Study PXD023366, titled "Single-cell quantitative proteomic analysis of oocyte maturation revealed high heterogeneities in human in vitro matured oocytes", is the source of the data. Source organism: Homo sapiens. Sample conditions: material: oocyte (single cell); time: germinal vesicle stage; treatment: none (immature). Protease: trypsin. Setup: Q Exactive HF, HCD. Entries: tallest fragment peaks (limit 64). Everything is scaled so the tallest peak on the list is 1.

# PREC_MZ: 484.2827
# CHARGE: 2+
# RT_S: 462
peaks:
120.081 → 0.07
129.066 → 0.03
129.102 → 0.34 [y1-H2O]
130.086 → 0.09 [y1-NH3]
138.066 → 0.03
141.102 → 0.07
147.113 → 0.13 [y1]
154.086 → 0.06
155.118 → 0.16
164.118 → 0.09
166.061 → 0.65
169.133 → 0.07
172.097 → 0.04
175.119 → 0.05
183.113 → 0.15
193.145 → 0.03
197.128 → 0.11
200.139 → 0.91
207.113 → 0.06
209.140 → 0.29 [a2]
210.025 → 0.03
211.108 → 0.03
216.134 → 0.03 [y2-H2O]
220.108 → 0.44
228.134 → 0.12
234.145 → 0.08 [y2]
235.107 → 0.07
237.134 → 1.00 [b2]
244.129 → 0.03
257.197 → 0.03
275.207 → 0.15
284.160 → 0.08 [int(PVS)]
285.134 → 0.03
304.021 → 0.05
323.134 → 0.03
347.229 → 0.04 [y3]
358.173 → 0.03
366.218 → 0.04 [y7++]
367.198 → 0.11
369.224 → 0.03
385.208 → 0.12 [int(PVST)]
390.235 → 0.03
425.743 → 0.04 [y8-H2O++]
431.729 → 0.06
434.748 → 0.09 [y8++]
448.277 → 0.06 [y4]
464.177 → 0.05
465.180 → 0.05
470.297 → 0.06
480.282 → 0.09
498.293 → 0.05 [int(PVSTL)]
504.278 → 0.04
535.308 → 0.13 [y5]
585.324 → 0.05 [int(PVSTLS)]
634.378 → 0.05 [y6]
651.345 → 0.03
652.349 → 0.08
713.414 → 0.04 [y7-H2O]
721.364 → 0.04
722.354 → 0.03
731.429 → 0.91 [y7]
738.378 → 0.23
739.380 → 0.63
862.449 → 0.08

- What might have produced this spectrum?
  1. VHPVSTLSK	99%
Looks chimeric with: NISFNDKK/2 at m/z 483.26, with b2 228.134, y2 275.207, y3 390.235, y4 504.278, y5 651.345, y6 738.378